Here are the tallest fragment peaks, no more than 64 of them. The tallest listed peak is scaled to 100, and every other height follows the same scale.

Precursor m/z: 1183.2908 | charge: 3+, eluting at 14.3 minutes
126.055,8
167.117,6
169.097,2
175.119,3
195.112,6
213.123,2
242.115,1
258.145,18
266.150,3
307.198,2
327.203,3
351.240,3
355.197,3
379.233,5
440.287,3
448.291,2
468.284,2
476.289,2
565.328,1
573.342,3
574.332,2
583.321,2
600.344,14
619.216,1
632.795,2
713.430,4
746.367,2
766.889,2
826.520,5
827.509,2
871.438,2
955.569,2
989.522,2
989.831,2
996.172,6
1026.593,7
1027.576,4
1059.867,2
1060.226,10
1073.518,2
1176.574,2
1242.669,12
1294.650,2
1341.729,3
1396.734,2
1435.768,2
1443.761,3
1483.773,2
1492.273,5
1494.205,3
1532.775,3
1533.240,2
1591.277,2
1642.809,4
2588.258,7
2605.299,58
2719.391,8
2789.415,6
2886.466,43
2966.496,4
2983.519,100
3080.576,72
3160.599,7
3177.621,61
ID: SGLLPPPPALPPRPC(cam)PSQSEQVSEAELLPQLSR - 90%
Mods: carbamidomethylation on C15
Theoretical neutral mass: 3546.8505 Da
Error: +0.0 ppm
Share of listed intensity explained: 84%
Stretches of unproven order: S1-L3, A9-L10, P11-Q21, S23-E24, P29-S32
Fragment assignments: 2983.519 (y27+) | 3080.576 (y28+) | 3177.621 (y29+) | 2605.299 (y23+) | 2886.466 (y26+) | 258.145 (b3+) | 600.344 (y5+) | 1242.669 (y11+) | 3160.599 (y29-NH3+) | 1026.593 (y9+) | 2588.258 (y23-NH3+) | 2789.415 (y25+) | 195.112 (int PP) | 167.117 (int PP-CO) | 826.520 (y7+) | 379.233 (int PPAL) | 1492.273 (y27++) | 713.430 (y6+) | 2966.496 (y27-NH3+) | 175.119 (y1+) | 573.342 (int PPPPAL) | 1443.761 (y26++) | 440.287 (a5+) | 266.150 (int PPA) | 1341.729 (y12+) | 169.097 (int PA) | 476.289 (int PPPAL) | 1294.650 (y23-NH3++) | 583.321 (y5-NH3+) | 468.284 (b5+) | 955.569 (y8+) | 1483.773 (y27-NH3++) | 565.328 (b6+)

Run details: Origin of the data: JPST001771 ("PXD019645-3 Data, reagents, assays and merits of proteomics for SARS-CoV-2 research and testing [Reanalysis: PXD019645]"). Digested with trypsin. Data acquired on Orbitrap Fusion Lumos.